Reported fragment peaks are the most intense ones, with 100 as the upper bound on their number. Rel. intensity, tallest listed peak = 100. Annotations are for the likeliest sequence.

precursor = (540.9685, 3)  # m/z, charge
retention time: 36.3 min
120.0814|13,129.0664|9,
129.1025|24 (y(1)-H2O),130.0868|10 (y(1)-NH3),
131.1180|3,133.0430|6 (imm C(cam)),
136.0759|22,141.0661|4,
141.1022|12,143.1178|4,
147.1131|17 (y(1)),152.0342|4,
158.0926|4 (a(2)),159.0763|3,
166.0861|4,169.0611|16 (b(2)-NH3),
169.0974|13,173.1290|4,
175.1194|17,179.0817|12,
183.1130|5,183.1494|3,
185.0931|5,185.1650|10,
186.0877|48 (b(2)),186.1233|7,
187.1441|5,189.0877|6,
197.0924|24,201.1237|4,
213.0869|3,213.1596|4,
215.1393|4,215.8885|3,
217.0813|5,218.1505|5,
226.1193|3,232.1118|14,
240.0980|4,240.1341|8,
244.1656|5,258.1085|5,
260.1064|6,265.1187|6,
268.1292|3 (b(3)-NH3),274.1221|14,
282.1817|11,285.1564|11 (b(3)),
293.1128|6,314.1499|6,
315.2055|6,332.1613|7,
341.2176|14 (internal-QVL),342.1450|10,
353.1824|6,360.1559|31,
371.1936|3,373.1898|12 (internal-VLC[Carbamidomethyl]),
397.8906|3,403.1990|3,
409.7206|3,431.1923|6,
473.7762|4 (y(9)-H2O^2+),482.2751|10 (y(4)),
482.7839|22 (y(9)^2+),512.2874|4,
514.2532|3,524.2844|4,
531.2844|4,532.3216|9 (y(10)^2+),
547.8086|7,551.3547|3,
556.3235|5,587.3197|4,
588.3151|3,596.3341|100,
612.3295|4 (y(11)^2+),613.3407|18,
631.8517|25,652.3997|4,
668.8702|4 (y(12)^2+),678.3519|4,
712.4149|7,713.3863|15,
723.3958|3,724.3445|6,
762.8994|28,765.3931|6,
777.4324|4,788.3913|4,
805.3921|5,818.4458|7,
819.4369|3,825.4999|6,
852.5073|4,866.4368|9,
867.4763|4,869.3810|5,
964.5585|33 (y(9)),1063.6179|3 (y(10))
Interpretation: GQVLC[Carbamidomethyl]VPGSIKPHTK (99%)
PTMs: carbamidomethylation on C5 | Calculated mass: 1619.8817 Da | Mass error: +1.2 ppm | Explained intensity: 27% | Bonds covered: 7 of 14 | Neutral mass: 1619.884 Da | Residues whose order the peaks leave open: G1-Q2, P7-K11, P12-T14

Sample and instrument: Protease used: trypsin. Data were collected with HCD fragmentation on Q Exactive HF-X.